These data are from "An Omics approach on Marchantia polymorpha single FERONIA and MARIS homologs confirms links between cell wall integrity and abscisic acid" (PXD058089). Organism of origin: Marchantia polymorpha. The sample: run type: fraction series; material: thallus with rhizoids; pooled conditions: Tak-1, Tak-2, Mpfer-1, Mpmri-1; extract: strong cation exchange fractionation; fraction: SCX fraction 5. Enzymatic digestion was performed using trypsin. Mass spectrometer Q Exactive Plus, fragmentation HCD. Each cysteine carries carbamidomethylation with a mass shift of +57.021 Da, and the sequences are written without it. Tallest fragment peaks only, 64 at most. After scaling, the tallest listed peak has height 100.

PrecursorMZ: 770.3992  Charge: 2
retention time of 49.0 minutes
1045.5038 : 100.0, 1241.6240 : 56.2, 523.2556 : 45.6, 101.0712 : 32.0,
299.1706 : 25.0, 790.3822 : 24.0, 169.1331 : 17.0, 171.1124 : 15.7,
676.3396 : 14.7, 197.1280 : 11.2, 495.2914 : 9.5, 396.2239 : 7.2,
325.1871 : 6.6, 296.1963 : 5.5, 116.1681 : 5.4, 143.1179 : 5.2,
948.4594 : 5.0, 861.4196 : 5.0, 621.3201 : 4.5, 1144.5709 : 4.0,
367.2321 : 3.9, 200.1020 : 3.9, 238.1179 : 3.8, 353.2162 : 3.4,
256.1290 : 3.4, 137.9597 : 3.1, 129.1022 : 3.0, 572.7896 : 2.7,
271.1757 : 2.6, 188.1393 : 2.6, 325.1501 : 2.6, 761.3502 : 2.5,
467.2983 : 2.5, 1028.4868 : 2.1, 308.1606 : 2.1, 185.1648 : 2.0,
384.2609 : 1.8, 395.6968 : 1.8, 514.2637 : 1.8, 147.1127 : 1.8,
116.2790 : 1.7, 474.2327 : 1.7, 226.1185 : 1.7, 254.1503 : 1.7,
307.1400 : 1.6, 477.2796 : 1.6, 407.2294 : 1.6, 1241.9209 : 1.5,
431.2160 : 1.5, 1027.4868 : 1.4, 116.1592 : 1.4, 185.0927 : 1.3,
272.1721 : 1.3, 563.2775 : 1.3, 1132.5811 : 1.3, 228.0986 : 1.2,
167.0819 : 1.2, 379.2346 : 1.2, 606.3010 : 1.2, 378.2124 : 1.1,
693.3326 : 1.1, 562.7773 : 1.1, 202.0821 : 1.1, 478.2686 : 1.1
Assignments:
- y2, 272.1721
- y6, 606.3010
- y7, 693.3326
- y8, 790.3822
- y8^2, 395.6968
- y9, 861.4196
- y9^2, 431.2160
- y10, 948.4594
- y11, 1045.5038
- y11^2, 523.2556
- y12, 1144.5709
- y12^2, 572.7896
- y13, 1241.6240
- y13^2, 621.3201
- b2, 171.1124
- b3, 299.1706
- b4, 396.2239
- b5, 495.2914
- y11-H2O, 1027.4868
- y11-NH3, 1028.4868
- y14-H2O^2, 676.3396
- b4-H2O, 378.2124
- b5-H2O, 477.2796
- b5-NH3, 478.2686
- a2, 143.1179
- a3, 271.1757
- a5, 467.2983
- int. PS-H2O, 167.0819
- int. PV-CO, 169.1331
- int. PS, 185.0927
- int. PV, 197.1280
- int. AQ, 200.1020
- int. SGG, 202.0821
- int. QP, 226.1185
- int. PSA-H2O, 238.1179
- int. PSA, 256.1290
- int. QPV, 325.1871
- Q immonium, 101.0712
Proposed peptide: VAQPVPSAPSGGGYPR
Chance of being right: 99%
Monoisotopic mass: 1538.7841 Da
Backbone bonds with an ion: 10 of 15
Precursor neutral mass: 1538.784 Da